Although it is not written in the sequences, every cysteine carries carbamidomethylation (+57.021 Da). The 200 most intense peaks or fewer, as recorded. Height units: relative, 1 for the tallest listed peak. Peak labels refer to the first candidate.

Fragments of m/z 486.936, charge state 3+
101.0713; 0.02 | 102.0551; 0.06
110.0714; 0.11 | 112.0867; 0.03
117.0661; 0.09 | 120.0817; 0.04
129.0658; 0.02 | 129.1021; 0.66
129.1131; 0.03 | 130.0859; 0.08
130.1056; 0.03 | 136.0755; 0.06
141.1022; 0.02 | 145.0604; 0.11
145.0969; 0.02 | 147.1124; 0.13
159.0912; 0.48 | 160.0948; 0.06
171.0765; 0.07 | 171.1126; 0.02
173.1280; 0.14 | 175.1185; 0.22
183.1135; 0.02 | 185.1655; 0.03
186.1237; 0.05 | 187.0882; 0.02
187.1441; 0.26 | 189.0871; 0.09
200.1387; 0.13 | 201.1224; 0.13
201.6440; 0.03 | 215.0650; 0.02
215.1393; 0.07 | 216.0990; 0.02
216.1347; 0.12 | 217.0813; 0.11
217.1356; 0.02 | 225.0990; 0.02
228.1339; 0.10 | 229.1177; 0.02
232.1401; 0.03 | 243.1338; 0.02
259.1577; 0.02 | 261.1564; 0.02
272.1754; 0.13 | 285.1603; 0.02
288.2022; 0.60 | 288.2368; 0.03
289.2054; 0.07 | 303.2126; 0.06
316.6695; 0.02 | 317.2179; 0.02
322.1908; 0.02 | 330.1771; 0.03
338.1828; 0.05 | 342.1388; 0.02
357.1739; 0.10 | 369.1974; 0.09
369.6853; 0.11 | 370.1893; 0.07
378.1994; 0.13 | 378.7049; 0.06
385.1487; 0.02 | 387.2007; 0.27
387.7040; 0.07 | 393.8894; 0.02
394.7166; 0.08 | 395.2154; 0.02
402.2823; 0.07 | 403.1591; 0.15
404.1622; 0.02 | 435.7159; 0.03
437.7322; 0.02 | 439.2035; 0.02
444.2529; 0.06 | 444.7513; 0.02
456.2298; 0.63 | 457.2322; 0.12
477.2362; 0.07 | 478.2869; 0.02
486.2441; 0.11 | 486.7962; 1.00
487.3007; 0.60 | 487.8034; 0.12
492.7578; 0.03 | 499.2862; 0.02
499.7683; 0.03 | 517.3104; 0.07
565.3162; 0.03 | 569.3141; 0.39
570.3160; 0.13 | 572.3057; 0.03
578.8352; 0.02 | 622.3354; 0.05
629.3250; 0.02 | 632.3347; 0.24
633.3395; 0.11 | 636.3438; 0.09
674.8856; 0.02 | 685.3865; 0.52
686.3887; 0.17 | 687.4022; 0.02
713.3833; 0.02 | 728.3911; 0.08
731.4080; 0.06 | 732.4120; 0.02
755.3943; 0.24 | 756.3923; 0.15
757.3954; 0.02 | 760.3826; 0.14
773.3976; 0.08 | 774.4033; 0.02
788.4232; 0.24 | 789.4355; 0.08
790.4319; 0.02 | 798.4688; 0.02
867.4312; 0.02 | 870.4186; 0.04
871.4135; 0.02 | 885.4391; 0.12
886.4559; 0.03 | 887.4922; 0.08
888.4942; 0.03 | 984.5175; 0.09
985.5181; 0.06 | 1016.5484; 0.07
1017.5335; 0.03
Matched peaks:
mz,ion
175.1185,y1 +R
303.2126,y2 +K
402.2823,y3 +V
201.6440,y3^2
517.3104,y4 +D
259.1577,y4^2
632.3347,y5 +D
316.6695,y5^2
731.4080,y6 +V
788.4232,y7 +G
394.7166,y7^2
887.4922,y8 +V
444.2529,y8^2
1016.5484,y9 +E
565.3162,y10^2 +I
622.3354,y11^2 +N
216.1347,b2 +SK
330.1771,b3 +N
572.3057,b5 +IE
728.3911,b7 +VG
713.3833,y6-H2O
499.7683,y9-H2O^2
102.0551,immonium E
112.0867,immonium R-NH3
129.1131,immonium R
217.1356,b2 13C
395.2154,y7^2 13C
444.7513,y8^2 13C
633.3395,y5 13C
732.4120,y6 13C
888.4942,y8 13C
Putative IDs:
1. SKNIEVGVDDVKR: 99%
Modified residues: none | Chemical formula: C61H107N19O22 | Bond coverage: 11 of 12 | Protein match: RuvB-like helicase (100122898, A0A7M7H228) | Location: 420-432 | Organism: Nasonia vitripennis

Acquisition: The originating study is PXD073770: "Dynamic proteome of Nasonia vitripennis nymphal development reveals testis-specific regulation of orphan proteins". Source species: Nasonia vitripennis. Enzyme: trypsin. The instrument was Q Exactive HF.